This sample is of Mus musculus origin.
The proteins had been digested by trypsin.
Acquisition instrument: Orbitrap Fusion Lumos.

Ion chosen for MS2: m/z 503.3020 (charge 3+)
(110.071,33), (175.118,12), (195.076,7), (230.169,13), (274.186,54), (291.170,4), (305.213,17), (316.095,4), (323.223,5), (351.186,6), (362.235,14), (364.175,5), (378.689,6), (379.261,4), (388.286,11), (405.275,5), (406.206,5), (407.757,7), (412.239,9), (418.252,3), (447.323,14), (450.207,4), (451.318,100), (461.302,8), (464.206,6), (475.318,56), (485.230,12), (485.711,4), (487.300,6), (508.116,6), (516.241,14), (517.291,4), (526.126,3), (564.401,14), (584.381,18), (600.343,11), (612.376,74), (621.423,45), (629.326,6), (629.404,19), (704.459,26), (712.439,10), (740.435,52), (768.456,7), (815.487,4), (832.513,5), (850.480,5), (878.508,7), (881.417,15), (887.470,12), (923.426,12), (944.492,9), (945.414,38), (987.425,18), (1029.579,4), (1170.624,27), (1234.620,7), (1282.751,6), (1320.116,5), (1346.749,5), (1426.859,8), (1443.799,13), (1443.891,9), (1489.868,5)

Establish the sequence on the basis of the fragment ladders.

Precursor m/z = 503.3020, charge = 3+, neutral mass = 1506.884 Da.

With water plus a proton (19.018) as the starting point, the y ladder from the C-terminus reads:
y1 451.318: +432.300 = K(+304.21)
y2 564.401: +113.083 = L/I
y3 621.423: +57.022 = G
y4 768.456: +147.033 = M(+15.99)
From the end of the y ladder to the whole peptide (MH+): 739.44 = residues left unassigned

Starting from a proton (1.007), the b series reads from the N-terminus:
b1 362.235: +361.228 = G with the terminal +304.21
b2 475.318: +113.083 = L/I
b3 612.376: +137.058 = H
b4 740.435: +128.059 = Q
b5 887.470: +147.035 = M(+15.99)
b6 944.492: +57.022 = G
From the final b ion to the whole peptide (MH+ minus water): 545.39 = a gap that could be K(+304.21) + L/I

Matched peptide: [TMTpro]-GLHQM[Oxidation]GIK[TMTpro]. Calculated mass: 1506.884 Da. The ladders do not distinguish L from I.

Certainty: 99%
Interpreted peaks:
- y1, 451.318
- y2, 564.401
- y3, 621.423
- y4, 768.456
- y6++, 517.291
- b1, 362.235
- b2, 475.318
- b3, 612.376
- b4, 740.435
- b5, 887.470
- b6, 944.492
- y4-CH4SO, 704.459
- y5-CH4SO, 832.513
- a2, 447.323
- a3, 584.381
- a4, 712.439
- imm. H, 110.071
- intact tag, 305.213